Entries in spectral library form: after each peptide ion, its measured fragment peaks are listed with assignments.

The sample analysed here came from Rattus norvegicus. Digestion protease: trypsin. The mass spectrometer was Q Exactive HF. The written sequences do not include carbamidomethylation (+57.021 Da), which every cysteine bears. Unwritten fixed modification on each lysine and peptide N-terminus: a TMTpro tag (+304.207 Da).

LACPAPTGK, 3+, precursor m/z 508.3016
110.071  0.08
116.016  0.06
120.081  0.04
141.066  0.01
141.102  0.07 "int PA-CO"
169.097  0.03 "int PA"
171.113  0.08 "int PT-CO"
199.108  0.04 "int PT"
230.170  0.05
232.177  0.01
233.180  0.04
245.171  0.05
305.214  0.09 "tag ion"
323.225  0.03
329.128  0.01 "int ACP"
360.229  0.01
376.251  0.01
388.288  0.03
390.303  0.06 "a1"
418.298  0.29 "b1"
440.283  0.01
442.273  0.01
447.288  0.02
451.320  0.11 "y1"
461.340  0.02 "a2"
487.323  0.03
489.335  0.57 "b2"
506.362  0.13
558.357  0.38
575.347  0.02
580.363  0.04
586.388  0.02
591.378  0.03 "y3-H2O"
609.389  0.32 "y3"
619.373  0.15
621.371  0.19 "a3"
632.340  0.01
648.361  0.01
649.366  1.00 "b3"
655.410  0.02
688.432  0.06 "y4-H2O"
699.472  0.02
706.442  0.68 "y4"
717.421  0.04
746.419  0.02 "b4"
777.479  0.01 "y5"
789.461  0.08 "a5"
817.455  0.11 "b5"
1375.857  0.01
1415.885  0.01
1487.936  0.04
Assignment confidence: near certain

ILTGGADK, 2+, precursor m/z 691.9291
179.169  0.01
230.170  0.08
232.177  0.03
233.180  0.06
248.194  0.01
304.230  0.01
305.214  0.14 "tag ion"
388.289  0.05
390.303  0.14 "a1"
418.298  0.34 "b1"
451.320  0.20 "y1"
503.387  0.01 "a2"
531.382  0.17 "b2"
566.346  0.06 "y2"
588.404  0.01
604.436  0.01 "a3"
614.420  0.01 "b3-H2O"
632.430  0.10 "b3"
637.384  0.03 "y3"
682.922  0.03 "prec-H2O++"
689.451  0.04 "b4"
694.405  0.06 "y4"
696.351  0.01
746.473  0.05 "b5"
751.427  0.18 "y5"
789.515  0.01 "a6"
804.422  0.01
805.423  0.03
808.436  0.01
809.436  0.02
817.511  0.06 "b6"
834.469  0.01 "y6-H2O"
852.474  0.22 "y6"
908.553  0.01
932.537  0.17 "b7"
947.547  0.02 "y7-H2O"
950.547  0.03
965.558  0.26 "y7"
990.541  0.01
1078.643  0.06
1132.659  0.01
1150.678  0.06
1153.685  0.05
1179.707  0.01
1192.689  0.01
1204.697  0.08
1207.709  0.05
1221.711  0.73
1225.724  0.75
1250.710  0.03
1382.850  1.00 "prec"
Assignment confidence: near certain

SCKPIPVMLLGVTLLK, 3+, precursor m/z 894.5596
120.081  0.07
175.119  0.09
197.128  0.04 "int PV"
230.170  0.08
233.180  0.06
305.215  0.11 "tag ion"
328.169  0.05 "int PVM"
388.289  0.08
404.283  0.05
451.266  0.16
451.320  0.38 "y1"
564.404  0.32 "y2"
565.364  0.05
677.489  0.17 "y3"
778.537  0.37 "y4"
877.605  0.09 "y5"
934.626  0.36 "y6"
984.580  0.21 "b3"
1005.583  0.05
1034.580  0.10
1038.592  0.07
1047.710  0.15 "y7"
1081.634  0.06 "b4"
1102.518  0.13
1160.794  0.06 "y8"
1166.722  0.29 "a5"
1194.716  1.00 "b5"
1291.768  0.04 "b6"
1291.836  0.05 "y9"
1362.844  0.13 "a7"
1390.838  0.60 "b7"
1422.652  0.06
1487.957  0.11 "y11"
1493.884  0.09 "a8"
1521.878  0.86 "b8"
1559.904  0.07
1579.777  0.06
1606.969  0.10 "a9"
1630.942  0.21
1634.962  0.72 "b9"
1748.046  0.27 "b10"
1799.033  0.20
1805.068  0.37 "b11"
1904.139  0.07 "b12"
1912.117  0.21
1987.174  0.11 "b13-H2O"
2005.183  0.06 "b13"
2025.197  0.09
2164.927  0.06
2231.027  0.11
2238.276  0.04
2278.010  0.12
2438.393  0.04
2481.133  0.04
2503.135  0.08
2507.148  0.12
2521.152  0.77
2521.523  0.12
2524.533  0.15
2525.164  0.65
2550.149  0.13
2663.273  0.05
2681.284  0.87
2681.657  0.04 "prec"
Assignment confidence: near certain

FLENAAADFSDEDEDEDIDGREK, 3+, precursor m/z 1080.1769
138.055  0.02
204.086  0.01
230.170  0.03
232.177  0.01
233.180  0.01
305.214  0.03 "tag ion"
323.224  0.01
424.288  0.02 "a1"
451.320  0.03 "y1"
452.282  0.07 "b1"
565.367  0.04 "b2"
580.362  0.01 "y2"
635.356  0.03
677.415  0.02
694.409  0.06 "b3"
727.410  0.02
793.484  0.19 "y4"
808.452  0.07 "b4"
851.493  0.01 "a5"
861.462  0.03
879.489  0.08 "b5"
891.484  0.01 "y5-NH3"
908.510  0.01 "y5"
950.526  0.07 "b6"
1003.570  0.01
1021.585  0.04
1021.596  0.06 "y6"
1107.538  0.01
1119.589  0.01 "y7-NH3"
1136.591  0.08 "b8"
1136.622  0.02 "y7"
1265.666  0.09 "y8"
1283.657  0.01 "b9"
1351.605  0.01
1380.695  0.03 "y9"
1485.716  0.02 "b11"
1491.723  0.01 "y10-H2O"
1509.734  0.07 "y10"
1624.762  0.03 "y11"
1729.781  0.01 "b13"
1735.789  0.01 "y12-H2O"
1753.803  0.07 "y12"
1955.859  0.02 "y14"
1999.061  0.02
2102.930  0.08
2141.191  0.01
2159.186  0.16
2217.957  0.02
2288.994  0.02 "y17"
2360.029  0.02 "y18"
2431.068  0.02 "y19"
2545.114  0.02 "y20"
2656.141  0.01 "y21-H2O"
2674.158  0.02 "y21"
2787.230  0.03 "y22"
2934.311  0.01
3006.338  0.01
3061.363  0.12
3078.380  0.36
3220.496  0.06
3238.516  1.00 "prec"
Assignment confidence: near certain

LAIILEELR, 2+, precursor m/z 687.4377
116.070  0.01
120.081  0.02
158.092  0.02 "y1-NH3"
175.119  0.12 "y1"
230.170  0.03
233.180  0.02
243.134  0.02
271.176  0.03 "y2-NH3"
288.203  0.16 "y2"
298.212  0.01 "int AII"
305.214  0.04 "tag ion"
348.256  0.01
372.176  0.01 "int LEE"
390.303  0.03 "a1"
414.797  0.01
417.245  0.06 "y3"
418.298  0.08 "b1"
442.282  0.01
445.294  0.01
451.319  0.03
485.260  0.01 "int ILEE"
489.335  0.08 "b2"
546.287  0.01 "y4"
555.366  0.01
558.379  0.01
602.419  0.13 "b3"
606.360  0.01
659.372  0.02 "y5"
715.503  0.17 "b4"
772.456  0.04 "y6"
828.587  0.06 "b5"
885.539  0.05 "y7"
956.577  0.12 "y8"
957.636  0.05 "b6"
1069.661  0.03
1086.673  0.06 "b7"
1123.672  0.01
1141.695  0.04
1144.706  0.05
1195.706  0.06
1199.718  0.09
1212.729  0.88
1216.742  1.00
1243.734  0.15
1373.867  0.97 "prec"
Assignment confidence: near certain